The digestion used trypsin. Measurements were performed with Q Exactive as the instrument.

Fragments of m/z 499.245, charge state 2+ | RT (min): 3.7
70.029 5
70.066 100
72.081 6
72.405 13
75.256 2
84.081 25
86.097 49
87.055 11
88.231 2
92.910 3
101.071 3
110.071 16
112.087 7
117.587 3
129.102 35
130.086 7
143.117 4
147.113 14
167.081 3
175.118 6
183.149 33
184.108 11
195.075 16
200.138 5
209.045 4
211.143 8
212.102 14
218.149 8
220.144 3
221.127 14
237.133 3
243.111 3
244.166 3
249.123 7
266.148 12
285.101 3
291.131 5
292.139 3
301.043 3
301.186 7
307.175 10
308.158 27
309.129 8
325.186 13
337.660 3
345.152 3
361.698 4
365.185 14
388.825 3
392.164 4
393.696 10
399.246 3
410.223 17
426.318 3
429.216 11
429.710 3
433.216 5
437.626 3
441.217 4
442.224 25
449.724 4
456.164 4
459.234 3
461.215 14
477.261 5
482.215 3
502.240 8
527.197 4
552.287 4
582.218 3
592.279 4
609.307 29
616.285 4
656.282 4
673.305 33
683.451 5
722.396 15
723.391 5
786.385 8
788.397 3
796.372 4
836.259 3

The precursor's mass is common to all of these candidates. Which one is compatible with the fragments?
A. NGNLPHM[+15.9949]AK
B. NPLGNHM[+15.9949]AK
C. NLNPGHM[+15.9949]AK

Choice B, NPLGNHM[+15.9949]AK. Compare the matched b and y ions: 5 for A, 11 for B and 5 for C.

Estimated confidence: 0.99
Fragment annotation:
mz,ion
147.113,y1
218.149,y2
365.185,y3
502.240,y4
616.285,y5
673.305,y6
786.385,y7
393.696,y7^2
442.224,y8^2
212.102,b2
325.186,b3
129.102,y1-H2O
130.086,y1-NH3
200.138,y2-H2O
301.186,y3-CH4SO
243.111,y4-NH3^2
552.287,y5-CH4SO
609.307,y6-CH4SO
656.282,y6-NH3
361.698,y7-CH4SO^2
410.223,y8-CH4SO^2
195.075,b2-NH3
307.175,b3-H2O
308.158,b3-NH3
87.055,a1
184.108,a2
183.149,internal PL-CO
211.143,internal PL
285.101,internal HM[+15.9949]
309.129,internal GNH
456.164,internal GNHM[+15.9949]
70.066,Imm-P
84.081,Imm-K-NH3
86.097,Imm-L/I
110.071,Imm-H